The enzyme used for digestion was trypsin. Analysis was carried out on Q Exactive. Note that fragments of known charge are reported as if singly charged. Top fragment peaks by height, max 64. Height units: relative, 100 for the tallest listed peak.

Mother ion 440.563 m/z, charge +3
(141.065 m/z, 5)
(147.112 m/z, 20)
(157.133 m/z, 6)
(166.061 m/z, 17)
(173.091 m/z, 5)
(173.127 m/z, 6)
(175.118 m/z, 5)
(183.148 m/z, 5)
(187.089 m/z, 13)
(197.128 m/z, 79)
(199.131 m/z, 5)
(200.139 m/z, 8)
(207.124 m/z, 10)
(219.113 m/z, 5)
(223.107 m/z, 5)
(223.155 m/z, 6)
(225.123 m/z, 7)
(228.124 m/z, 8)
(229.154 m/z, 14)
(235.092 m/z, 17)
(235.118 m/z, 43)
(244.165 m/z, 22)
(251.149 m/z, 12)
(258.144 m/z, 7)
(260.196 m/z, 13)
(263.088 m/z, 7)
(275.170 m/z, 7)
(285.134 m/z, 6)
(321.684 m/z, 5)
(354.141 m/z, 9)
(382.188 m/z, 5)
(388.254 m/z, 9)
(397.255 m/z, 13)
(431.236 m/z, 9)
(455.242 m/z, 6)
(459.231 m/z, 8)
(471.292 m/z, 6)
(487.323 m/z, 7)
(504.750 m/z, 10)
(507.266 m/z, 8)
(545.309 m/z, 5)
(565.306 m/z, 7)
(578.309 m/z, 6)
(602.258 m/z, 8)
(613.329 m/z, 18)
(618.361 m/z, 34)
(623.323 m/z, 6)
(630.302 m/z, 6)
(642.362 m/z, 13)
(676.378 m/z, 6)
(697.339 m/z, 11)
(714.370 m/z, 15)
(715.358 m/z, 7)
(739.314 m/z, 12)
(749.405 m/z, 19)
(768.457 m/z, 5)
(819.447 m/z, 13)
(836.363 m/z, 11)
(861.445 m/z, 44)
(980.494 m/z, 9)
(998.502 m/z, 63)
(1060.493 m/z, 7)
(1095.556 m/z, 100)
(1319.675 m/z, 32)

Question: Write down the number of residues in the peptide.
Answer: Its length is 11 residues.

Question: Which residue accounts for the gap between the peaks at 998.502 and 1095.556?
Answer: The spacing comes out at 97.054. That corresponds to proline (P), residue mass 97.053.

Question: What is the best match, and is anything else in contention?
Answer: (-17.03)-QLPHFTSEHIK
Match confidence: high

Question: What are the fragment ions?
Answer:
mz,ion
147.112,y1
197.128,a2
199.131,y3²⁺
207.124,internal PH-CO
223.155,internal HI-CO
225.123,b2
235.118,internal PH
251.149,internal HI
260.196,y2
285.134,internal HF
354.141,internal SEH
382.188,internal PHF
397.255,y3
431.236,a4
459.231,b4
613.329,y5
714.370,y6
861.445,y7
980.494,y8-H2O
998.502,y8
1095.556,y9
1319.675,precursor

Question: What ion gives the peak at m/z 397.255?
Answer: That peak, m/z 397.255, is y3: the last 3 residues (HIK), charge 1+.

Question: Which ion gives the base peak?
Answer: Ion: y9. m/z: 1095.556. Corresponds to the last 9 residues (PHFTSEHIK), charge 1+.